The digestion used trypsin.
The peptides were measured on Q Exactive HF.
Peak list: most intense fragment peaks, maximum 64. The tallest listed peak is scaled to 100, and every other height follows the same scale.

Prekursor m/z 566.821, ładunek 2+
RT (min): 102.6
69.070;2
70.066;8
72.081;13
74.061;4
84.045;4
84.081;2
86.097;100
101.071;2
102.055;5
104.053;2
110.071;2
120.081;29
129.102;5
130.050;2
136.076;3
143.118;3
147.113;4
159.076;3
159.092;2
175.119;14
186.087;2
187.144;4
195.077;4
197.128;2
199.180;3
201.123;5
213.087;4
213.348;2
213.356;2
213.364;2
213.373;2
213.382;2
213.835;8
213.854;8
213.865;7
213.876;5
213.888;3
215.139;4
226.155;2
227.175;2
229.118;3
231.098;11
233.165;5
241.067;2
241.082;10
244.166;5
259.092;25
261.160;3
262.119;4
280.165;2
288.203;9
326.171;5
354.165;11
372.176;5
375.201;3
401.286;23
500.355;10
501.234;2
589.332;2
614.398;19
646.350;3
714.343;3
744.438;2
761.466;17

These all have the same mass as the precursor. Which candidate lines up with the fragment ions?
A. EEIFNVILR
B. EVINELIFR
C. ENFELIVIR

Candidate A: EEIFNVILR.

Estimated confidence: 0.99
Peak annotations: 86.097 [imm L/I], 120.081 [imm F], 259.092 [b2], 401.286 [y3], 614.398 [y5], 761.466 [y6], 175.119 [y1], 72.081 [imm V], 354.165 [b3-H2O], 231.098 [a2], 241.082 [b2-H2O], 500.355 [y4], 288.203 [y2], 102.055 [a1], 233.165 [int IF-CO], 372.176 [b3], 262.119 [int FN], 84.045 [imm E-H2O], 199.180 [int IL-CO], 261.160 [int IF], 375.201 [int IFN], 714.343 [b6-H2O], 501.234 [b4-H2O], 744.438 [y6-NH3], 227.175 [int IL]